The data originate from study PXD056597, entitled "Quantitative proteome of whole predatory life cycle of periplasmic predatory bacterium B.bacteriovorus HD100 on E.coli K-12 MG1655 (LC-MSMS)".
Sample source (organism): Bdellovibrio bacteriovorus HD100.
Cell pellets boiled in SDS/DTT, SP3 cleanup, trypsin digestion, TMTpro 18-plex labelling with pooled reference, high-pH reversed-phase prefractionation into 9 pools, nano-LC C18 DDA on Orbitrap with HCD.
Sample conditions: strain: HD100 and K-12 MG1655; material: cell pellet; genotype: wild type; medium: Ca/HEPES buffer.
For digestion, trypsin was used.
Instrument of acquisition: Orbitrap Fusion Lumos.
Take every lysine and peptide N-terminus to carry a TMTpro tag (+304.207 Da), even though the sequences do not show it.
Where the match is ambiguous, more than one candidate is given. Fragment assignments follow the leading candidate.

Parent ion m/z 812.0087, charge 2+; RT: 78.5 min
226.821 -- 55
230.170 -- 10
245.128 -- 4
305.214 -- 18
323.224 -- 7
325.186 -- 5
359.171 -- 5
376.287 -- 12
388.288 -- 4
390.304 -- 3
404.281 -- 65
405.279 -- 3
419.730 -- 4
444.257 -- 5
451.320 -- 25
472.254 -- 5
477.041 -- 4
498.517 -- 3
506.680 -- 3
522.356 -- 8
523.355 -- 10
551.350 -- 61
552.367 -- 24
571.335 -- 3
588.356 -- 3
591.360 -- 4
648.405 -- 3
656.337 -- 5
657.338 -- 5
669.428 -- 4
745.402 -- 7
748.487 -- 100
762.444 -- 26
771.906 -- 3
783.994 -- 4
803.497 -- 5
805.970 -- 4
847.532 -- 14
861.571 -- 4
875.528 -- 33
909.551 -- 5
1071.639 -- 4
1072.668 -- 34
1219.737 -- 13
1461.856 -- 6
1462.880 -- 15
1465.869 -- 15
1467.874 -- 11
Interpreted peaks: int(FP) at 245.128, cleaved tag at 305.214, int(PNI) at 325.186, int(FPN) at 359.171, a(1) at 376.287, b(1) at 404.281, y(1) at 451.320, int(FPNI) at 472.254, a(2) at 523.355, b(2) at 551.350, y(2) at 552.367, b(3) at 648.405, y(4) at 748.487, b(4) at 762.444, precursor-NH3++ at 803.497, a(5) at 847.532, y(5) at 861.571, b(5) at 875.528, y(7) at 1072.668, y(8) at 1219.737
Assignment: VFPNIPVTK 0.99
Modifications: only the fixed ones | Formula: C65[13C]14H129N13[15N]4O18 | Theoretical neutral mass: 1622.0053 Da | Explained intensity: 69% | Cleavages seen: 7 of 8 | Protein match: Large ribosomal subunit protein uL16 (rplP, Q6MJ21) | Protein positions: 68-76 | Species: Bdellovibrio bacteriovorus